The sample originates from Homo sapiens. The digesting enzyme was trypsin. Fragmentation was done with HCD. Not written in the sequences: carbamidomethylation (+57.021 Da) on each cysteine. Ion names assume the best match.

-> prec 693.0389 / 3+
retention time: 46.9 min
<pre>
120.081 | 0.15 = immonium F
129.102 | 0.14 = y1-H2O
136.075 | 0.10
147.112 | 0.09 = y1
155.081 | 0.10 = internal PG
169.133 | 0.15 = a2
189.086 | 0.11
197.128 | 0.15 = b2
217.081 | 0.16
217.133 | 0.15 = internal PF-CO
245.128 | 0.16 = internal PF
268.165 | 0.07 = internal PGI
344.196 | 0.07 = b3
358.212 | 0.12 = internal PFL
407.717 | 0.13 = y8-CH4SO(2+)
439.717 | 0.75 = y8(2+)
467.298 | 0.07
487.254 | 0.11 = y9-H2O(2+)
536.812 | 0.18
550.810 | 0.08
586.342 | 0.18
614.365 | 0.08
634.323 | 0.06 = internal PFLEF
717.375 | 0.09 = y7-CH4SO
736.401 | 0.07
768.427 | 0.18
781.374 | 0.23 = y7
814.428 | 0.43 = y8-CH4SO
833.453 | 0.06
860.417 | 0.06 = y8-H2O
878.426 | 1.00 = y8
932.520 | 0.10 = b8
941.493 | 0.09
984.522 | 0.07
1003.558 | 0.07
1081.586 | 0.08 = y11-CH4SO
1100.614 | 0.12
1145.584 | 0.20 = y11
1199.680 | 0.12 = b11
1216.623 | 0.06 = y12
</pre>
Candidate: VPFLEFKAPGIPSGM(+15.99)ETLK, probability 0.90
Modifications: oxidation on M15
Molecular formula: C97H153N21O27S
Calculated mass: 2076.0966 Da
Precursor mass error: -0.8 ppm
Explained intensity: 75%
Source protein: Sulfotransferase 1A1 (SULT1A1, P50225)
Species: Homo sapiens